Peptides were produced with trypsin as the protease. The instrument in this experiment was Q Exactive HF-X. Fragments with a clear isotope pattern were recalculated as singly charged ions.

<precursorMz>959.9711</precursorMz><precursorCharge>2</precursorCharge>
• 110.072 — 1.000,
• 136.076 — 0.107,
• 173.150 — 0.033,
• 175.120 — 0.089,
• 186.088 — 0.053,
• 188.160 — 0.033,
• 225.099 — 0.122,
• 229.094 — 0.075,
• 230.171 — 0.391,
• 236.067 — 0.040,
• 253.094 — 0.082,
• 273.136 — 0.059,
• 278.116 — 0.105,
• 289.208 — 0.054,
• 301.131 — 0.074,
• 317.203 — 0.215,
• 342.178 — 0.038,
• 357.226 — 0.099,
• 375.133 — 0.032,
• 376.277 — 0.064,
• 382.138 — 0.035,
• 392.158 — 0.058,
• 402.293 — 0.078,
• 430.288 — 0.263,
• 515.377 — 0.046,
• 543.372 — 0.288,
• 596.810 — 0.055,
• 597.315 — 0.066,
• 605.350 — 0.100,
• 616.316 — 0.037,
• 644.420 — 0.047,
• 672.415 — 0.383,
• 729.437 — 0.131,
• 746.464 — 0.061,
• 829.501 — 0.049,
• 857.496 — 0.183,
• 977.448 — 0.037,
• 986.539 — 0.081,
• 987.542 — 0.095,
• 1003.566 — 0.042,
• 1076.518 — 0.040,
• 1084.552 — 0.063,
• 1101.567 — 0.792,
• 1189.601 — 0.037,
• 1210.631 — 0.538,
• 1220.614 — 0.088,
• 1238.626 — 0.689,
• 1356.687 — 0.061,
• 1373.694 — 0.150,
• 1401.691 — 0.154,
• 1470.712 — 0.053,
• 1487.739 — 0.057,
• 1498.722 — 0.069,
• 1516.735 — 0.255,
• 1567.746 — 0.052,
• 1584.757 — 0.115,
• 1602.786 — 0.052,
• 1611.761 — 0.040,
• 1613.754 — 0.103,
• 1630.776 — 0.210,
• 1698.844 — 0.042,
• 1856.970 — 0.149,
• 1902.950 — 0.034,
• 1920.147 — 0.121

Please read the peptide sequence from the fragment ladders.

The uncharged mass of the precursor at m/z 959.9711 (2+) is 1917.928 Da.

b ions, from the N-terminus, starting at a proton (1.007):
b1 317.203: +316.196 = S with the terminal +229.16
b2 430.288: +113.085 = L/I
b3 543.372: +113.084 = L/I
b4 672.415: +129.043 = E
b5 729.437: +57.022 = G
b6 857.496: +128.059 = Q
b7 986.539: +129.043 = E
b8 1101.567: +115.028 = D
b9 1238.626: +137.059 = H
b10 1401.691: +163.065 = Y
From the final b ion to the full peptide (MH+, water subtracted): 499.23 = a gap, not read here

What the steps support is [+229.1629]-SLLEGQEDHY(499.23 Da); they leave the rest open. Any L could be I.

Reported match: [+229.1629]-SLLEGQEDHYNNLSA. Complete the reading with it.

499.23: NNLSA, 499.239 by calculation
Its calculated mass is 1917.927 Da, and the precursor gives 1917.928.

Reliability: high, 99%
What each peak is: [(110.07, "imm(H)"), (1101.57, "b_8"), (1238.63, "b_9"), (1210.63, "a_9"), (230.17, "intact tag"), (672.42, "b_4"), (543.37, "b_3"), (430.29, "b_2"), (317.20, "b_1"), (857.50, "b_6"), (1401.69, "b_10"), (1373.69, "a_10"), (729.44, "b_5"), (225.10, "int. DH-28"), (136.08, "imm(Y)"), (278.12, "int. YN"), (987.54, "b_7+i"), (1220.61, "b_9-18"), (253.09, "int. DH"), (986.54, "b_7"), (402.29, "a_2"), (229.09, "int. NN"), (301.13, "int. HY"), (273.14, "int. HY-28"), (392.16, "int. YNN"), (289.21, "a_1"), (186.09, "int. GQ"), (829.50, "a_6"), (644.42, "a_4"), (515.38, "a_3"), (1611.76, "b_12-18"), (342.18, "int. NNL"), (382.14, "int. EDH")]